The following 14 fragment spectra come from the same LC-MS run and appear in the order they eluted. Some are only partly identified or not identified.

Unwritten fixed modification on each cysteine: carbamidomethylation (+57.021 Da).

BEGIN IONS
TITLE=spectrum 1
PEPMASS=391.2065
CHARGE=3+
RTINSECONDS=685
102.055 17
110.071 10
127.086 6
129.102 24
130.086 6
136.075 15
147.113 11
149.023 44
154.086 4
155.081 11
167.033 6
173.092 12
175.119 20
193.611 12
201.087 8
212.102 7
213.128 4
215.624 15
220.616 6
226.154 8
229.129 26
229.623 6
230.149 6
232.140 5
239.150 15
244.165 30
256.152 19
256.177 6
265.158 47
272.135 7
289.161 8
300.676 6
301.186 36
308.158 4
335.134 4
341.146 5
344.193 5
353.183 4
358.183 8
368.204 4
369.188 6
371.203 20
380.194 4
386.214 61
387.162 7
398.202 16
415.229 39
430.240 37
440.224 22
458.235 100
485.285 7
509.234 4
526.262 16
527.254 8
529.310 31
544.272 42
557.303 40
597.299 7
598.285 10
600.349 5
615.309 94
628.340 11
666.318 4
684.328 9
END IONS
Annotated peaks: nothing assigned
Likeliest peptide: unassigned
Measured neutral mass: 1170.598 Da

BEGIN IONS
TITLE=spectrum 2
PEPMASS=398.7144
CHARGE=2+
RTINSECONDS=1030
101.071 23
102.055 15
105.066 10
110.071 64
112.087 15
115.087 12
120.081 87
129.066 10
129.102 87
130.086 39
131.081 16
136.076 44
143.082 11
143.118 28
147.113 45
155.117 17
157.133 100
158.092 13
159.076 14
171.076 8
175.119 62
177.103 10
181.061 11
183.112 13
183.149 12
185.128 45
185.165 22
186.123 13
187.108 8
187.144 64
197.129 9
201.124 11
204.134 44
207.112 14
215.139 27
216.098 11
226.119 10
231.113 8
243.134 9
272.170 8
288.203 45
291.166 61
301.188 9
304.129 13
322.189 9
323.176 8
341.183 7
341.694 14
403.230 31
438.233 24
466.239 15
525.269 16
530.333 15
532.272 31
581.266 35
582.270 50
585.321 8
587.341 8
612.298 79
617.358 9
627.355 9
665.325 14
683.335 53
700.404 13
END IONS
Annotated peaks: nothing assigned
Likeliest peptide: no peptide assigned
Measured neutral mass: 795.414 Da

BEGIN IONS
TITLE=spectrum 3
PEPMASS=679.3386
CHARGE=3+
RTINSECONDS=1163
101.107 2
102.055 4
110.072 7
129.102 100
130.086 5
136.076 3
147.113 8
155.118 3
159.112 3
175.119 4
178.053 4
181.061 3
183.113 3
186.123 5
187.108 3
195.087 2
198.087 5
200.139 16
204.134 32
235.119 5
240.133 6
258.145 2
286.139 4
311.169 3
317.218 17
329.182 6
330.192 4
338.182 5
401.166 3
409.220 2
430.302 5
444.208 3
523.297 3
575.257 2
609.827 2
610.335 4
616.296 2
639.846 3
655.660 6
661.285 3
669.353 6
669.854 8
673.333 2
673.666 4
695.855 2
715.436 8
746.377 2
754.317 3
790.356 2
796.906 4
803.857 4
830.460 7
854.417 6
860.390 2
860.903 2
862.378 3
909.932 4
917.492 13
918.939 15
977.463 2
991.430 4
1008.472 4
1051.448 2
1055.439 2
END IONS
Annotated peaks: nothing assigned
Likeliest peptide: unknown
Measured neutral mass: 2034.994 Da

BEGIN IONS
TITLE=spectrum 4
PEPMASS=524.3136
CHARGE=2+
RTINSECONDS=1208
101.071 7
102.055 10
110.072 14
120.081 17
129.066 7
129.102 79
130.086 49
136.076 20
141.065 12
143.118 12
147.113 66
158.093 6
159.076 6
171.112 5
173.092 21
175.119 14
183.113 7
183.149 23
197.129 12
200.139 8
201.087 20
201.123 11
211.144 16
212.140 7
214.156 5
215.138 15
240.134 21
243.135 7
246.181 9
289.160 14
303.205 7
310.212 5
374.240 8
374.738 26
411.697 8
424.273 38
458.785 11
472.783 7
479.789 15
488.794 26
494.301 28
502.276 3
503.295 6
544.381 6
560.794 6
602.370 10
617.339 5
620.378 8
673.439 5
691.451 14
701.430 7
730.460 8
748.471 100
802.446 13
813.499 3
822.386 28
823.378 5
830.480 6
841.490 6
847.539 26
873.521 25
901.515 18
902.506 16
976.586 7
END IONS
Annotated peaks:
147.113: y1
246.181: y2
544.381: y5
802.446: b7
901.515: b8
129.102: y1-H2O
130.086: y1-NH3
240.134: b2-H2O
102.055: a1
873.521: a8
Likeliest peptide: EKVM[+15.9949]IGKVK
How sure: uncertain
Could also be: n/a
Measured neutral mass: 1046.613 Da

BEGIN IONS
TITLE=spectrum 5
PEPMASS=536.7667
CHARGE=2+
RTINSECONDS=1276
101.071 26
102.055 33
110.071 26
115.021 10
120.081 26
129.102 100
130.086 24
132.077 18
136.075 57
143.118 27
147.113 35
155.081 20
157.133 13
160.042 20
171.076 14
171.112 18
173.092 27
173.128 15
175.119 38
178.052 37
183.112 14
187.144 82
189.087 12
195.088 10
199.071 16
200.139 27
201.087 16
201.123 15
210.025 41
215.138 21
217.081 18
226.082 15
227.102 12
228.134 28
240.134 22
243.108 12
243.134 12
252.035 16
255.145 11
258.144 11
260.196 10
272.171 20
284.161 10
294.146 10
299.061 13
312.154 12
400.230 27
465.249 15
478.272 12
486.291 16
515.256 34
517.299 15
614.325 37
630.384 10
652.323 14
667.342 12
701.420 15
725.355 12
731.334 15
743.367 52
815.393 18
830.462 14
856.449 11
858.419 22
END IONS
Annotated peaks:
175.119: y1
272.171: y2
400.230: y3
515.256: y4
614.325: y5
743.367: y6
856.449: y7
217.081: b2
255.145: y2-NH3
725.355: y6-H2O
199.071: b2-H2O
312.154: b3-H2O
102.055: a1
189.087: a2
101.071: imm Q
Likeliest peptide: ESIEVDQPR
How sure: secure
Could also be: n/a
Mass error: -0.8 ppm; Measured neutral mass: 1071.519 Da

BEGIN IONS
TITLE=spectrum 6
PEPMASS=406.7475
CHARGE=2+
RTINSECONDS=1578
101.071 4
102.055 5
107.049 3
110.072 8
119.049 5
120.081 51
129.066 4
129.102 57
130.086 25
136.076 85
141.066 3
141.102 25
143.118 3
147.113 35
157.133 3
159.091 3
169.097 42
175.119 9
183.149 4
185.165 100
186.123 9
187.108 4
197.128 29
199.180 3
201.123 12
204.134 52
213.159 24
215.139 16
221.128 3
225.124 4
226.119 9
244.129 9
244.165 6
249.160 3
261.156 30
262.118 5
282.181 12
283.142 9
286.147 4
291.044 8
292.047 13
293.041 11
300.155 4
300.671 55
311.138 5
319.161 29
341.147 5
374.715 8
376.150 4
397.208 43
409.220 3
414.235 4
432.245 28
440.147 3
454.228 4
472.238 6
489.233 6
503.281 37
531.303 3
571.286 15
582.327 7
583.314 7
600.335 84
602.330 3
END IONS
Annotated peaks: nothing assigned
Likeliest peptide: no peptide assigned
Measured neutral mass: 811.480 Da

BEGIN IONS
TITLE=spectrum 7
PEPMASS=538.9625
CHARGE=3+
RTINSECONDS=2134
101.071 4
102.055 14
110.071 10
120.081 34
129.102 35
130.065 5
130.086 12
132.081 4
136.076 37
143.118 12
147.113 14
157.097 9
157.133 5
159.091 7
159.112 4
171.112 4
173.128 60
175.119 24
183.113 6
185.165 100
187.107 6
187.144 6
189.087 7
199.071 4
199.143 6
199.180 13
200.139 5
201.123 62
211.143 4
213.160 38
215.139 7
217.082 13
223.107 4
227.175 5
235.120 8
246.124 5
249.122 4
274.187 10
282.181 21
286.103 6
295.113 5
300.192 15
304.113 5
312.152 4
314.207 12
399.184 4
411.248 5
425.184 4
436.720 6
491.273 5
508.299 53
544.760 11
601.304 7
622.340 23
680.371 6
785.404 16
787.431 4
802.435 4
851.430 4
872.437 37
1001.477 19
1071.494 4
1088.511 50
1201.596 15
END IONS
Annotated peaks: nothing assigned
Likeliest peptide: unknown
Measured neutral mass: 1613.866 Da

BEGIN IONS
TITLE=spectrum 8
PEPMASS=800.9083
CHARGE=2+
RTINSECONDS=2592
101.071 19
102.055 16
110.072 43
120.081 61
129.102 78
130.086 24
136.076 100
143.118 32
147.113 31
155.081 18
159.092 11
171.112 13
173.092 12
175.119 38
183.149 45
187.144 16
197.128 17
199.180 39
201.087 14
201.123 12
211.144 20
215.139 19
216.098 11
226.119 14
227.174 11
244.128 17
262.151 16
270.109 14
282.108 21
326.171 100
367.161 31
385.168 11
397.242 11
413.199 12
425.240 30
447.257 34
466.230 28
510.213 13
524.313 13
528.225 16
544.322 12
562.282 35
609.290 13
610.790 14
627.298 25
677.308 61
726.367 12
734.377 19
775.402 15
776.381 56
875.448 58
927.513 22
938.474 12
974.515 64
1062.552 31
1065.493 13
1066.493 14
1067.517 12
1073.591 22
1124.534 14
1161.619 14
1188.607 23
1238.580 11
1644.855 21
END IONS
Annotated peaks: nothing assigned
Likeliest peptide: no reliable match
Measured neutral mass: 1599.802 Da
Part of the spectrum fits: YRVENLYEGPLDDQYANAIR, 3+, precursor 800.39. Ions: y1 175.119, y5 544.322, b7 938.474, y9 1065.493, b8 1067.517, b9 1124.534

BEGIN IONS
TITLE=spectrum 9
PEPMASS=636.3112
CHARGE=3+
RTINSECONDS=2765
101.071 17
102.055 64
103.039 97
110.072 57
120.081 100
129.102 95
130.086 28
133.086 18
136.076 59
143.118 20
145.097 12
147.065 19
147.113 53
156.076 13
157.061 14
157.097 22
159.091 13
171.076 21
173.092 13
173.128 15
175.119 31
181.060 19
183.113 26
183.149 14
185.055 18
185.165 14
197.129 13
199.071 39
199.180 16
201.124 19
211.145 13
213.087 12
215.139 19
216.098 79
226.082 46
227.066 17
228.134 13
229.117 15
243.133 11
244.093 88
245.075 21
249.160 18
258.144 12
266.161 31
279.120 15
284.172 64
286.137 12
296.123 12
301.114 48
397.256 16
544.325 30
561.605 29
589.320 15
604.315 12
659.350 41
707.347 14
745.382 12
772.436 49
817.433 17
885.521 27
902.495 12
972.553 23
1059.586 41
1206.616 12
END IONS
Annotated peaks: nothing assigned
Likeliest peptide: unidentified
Measured neutral mass: 1905.912 Da

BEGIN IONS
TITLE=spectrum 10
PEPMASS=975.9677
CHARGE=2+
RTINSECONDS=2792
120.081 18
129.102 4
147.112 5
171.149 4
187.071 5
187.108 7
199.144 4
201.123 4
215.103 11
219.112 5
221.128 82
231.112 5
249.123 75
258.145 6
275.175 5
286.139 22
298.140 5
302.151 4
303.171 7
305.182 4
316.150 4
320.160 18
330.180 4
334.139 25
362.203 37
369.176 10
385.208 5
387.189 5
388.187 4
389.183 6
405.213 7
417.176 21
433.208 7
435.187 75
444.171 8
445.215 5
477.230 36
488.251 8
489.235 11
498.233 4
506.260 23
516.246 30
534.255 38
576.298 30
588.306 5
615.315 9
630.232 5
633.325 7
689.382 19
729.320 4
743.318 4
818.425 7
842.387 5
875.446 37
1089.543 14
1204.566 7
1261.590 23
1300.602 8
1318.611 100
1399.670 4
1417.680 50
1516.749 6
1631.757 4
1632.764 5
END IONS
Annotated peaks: nothing assigned
Likeliest peptide: no peptide assigned
Measured neutral mass: 1949.921 Da

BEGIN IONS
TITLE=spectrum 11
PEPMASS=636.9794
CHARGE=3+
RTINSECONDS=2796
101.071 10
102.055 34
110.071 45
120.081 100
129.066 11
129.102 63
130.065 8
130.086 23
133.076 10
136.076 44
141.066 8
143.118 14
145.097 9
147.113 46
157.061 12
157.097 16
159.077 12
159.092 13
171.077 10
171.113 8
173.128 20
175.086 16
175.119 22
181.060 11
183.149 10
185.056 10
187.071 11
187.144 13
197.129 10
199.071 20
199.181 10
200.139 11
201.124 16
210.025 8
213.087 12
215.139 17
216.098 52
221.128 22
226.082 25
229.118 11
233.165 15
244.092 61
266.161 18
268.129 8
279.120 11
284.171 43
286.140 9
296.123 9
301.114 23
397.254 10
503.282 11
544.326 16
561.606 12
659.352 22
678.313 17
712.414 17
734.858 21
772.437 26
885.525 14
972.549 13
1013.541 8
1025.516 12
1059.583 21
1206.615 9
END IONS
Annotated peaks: nothing assigned
Likeliest peptide: no confident match
Measured neutral mass: 1907.916 Da

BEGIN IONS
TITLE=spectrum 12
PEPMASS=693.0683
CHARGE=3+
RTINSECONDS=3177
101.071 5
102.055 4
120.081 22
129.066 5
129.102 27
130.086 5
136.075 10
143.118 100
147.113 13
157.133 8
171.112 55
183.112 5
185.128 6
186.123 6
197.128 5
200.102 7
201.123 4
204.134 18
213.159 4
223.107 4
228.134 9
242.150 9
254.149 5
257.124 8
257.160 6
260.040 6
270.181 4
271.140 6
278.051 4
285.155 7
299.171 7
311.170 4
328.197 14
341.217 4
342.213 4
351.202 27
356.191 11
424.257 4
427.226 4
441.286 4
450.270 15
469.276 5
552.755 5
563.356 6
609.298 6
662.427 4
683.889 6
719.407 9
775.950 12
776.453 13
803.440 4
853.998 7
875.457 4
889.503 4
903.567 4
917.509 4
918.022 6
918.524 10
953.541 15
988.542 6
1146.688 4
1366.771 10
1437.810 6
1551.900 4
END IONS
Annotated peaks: nothing assigned
Likeliest peptide: none found
Measured neutral mass: 2076.183 Da

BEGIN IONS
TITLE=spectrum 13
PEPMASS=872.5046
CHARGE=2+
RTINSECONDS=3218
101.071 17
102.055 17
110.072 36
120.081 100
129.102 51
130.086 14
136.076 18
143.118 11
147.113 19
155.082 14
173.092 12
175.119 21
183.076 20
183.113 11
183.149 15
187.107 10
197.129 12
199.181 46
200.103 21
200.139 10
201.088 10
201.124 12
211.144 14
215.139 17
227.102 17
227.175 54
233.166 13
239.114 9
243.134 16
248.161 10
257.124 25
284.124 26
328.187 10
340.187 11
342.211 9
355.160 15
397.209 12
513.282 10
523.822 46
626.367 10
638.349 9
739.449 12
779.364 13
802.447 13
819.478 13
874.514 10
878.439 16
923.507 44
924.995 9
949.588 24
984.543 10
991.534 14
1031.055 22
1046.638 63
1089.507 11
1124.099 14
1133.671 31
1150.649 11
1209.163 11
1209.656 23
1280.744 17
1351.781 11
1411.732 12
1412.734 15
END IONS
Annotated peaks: nothing assigned
Likeliest peptide: no peptide assigned
Measured neutral mass: 1742.995 Da

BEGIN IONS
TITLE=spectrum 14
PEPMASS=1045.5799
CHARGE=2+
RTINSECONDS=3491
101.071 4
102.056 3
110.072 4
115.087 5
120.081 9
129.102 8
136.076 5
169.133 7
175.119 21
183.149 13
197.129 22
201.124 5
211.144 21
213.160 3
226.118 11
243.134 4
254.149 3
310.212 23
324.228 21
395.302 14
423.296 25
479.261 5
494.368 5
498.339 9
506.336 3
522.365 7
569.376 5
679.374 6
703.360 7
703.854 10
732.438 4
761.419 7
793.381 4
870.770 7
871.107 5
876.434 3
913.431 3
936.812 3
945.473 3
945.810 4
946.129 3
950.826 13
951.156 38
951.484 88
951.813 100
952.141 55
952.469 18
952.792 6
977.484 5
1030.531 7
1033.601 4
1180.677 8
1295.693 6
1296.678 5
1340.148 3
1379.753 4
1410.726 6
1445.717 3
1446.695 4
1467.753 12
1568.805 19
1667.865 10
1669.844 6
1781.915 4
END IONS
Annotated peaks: nothing assigned
Likeliest peptide: none found
Measured neutral mass: 2089.145 Da

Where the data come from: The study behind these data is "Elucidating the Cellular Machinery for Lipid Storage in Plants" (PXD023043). The sample was taken from Nicotiana benthamiana. The study searches for proteins that interact with lipid droplet biogenesis factors in plants. GFP-tagged Arabidopsis LDIP and SEIPIN1 (with or without co-expressed LEC2) or free GFP were transiently expressed in Nicotiana benthamiana leaves and captured on GFP-Trap beads, and co-purified proteins were identified by mass spectrometry. Recorded for this sample: material: leaf GFP affinity capture eluate; extract: GFP-Trap pull-down, in-gel trypsin digest. The proteins were cleaved with trypsin. Which instrument? Q Exactive.